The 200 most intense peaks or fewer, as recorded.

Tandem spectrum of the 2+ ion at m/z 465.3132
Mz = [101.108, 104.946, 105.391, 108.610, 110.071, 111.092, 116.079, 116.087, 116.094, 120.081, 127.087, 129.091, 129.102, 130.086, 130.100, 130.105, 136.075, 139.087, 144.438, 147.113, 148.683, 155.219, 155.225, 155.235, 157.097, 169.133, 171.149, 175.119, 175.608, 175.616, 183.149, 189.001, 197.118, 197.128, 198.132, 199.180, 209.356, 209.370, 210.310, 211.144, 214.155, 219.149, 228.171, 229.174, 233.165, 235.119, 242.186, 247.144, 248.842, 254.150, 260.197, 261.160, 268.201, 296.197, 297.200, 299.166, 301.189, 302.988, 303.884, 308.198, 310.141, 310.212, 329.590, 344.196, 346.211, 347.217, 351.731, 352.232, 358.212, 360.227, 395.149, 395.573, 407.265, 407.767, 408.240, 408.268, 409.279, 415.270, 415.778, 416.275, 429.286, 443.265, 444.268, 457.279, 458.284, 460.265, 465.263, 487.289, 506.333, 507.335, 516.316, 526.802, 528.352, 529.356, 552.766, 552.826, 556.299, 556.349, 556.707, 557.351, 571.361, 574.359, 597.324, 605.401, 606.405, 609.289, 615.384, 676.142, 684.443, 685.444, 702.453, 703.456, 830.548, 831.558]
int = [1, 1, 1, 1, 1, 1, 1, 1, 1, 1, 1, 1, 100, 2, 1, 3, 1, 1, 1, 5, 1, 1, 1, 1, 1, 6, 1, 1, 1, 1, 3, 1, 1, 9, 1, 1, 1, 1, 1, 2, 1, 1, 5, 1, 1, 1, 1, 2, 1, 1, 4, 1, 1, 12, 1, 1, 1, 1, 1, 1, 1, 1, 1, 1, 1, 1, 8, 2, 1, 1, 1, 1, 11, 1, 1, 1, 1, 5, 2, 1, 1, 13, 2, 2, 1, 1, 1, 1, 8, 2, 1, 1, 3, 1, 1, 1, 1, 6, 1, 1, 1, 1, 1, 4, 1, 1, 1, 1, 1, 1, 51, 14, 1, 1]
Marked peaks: y1 +K at 147.113; y2 +L at 260.197; y3 +F at 407.265; y4 +V at 506.333; y5 +V at 605.401; y6 +P at 702.453; y6++ at 351.731; y7 +K at 830.548; y7++ at 415.778; b2 +VK at 228.171; y1-H2O at 129.102; y1-NH3 at 130.086; y2-H2O at 242.186; b2-NH3 at 211.144; b3-NH3 at 308.198; PVV internal at 296.197; VVF internal at 346.211; VFL internal at 360.227; PVVF internal at 443.265; PVVFL internal at 556.349; imm(K) at 101.108; imm(F) at 120.081; y1-H2O isotope at 130.105; b2 isotope at 229.174; PVV internal isotope at 297.200; VVF internal isotope at 347.217; y6++ isotope at 352.232; y3 isotope at 408.268; PVVF internal isotope at 444.268; y4 isotope at 507.335; PVVFL internal isotope at 557.351; y5 isotope at 606.405; y6 isotope at 703.456; y7 isotope at 831.558
Candidate sequences:
1) VKPVVFLK (very high)
Modified residues: none | Chemical formula: C47H80N10O9 | Residues the ladder does not order: none

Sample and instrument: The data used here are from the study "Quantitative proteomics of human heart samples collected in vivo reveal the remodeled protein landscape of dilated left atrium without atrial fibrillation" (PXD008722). The biological material was derived from Homo sapiens. Recorded for this sample: material: right atrium biopsy; clinical group: mitral valve regurgitation; fraction: 5. The protease used was trypsin. Instrument: Q Exactive; fragmentation: HCD.